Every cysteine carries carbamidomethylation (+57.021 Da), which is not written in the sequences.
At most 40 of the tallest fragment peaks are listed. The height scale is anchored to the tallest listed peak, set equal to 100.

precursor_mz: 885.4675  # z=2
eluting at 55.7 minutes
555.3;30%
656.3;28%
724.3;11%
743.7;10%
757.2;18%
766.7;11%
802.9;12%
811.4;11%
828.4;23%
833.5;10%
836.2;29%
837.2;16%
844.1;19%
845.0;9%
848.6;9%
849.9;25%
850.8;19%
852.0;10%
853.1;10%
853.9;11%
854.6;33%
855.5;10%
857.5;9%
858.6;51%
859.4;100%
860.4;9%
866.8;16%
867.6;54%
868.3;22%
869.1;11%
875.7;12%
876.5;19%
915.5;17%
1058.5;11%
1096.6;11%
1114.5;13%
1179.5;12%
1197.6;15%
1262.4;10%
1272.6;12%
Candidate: IVATIDEISATTPDPAR (fairly high)
PTMs: none
Formula: C76H128N20O28
Explained intensity: 26%
Neutral mass: 1768.920 Da
Order not shown by the fragments: I1-I5, D6-I8, P13-R17
Ions assigned:
m/z 555.3: y5
m/z 656.3: y6
m/z 724.3: b7-H2O
m/z 757.2: y7
m/z 828.4: y8
m/z 876.5: p-H2O 2+
m/z 915.5: y9
m/z 1096.6: b11-H2O
m/z 1114.5: b11
m/z 1197.6: b12-H2O
m/z 1272.6: y12

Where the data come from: Proteins were proteolysed with trypsin. Fragmentation mode: CID. MS2 resolution: low (0.5 m/z tolerance).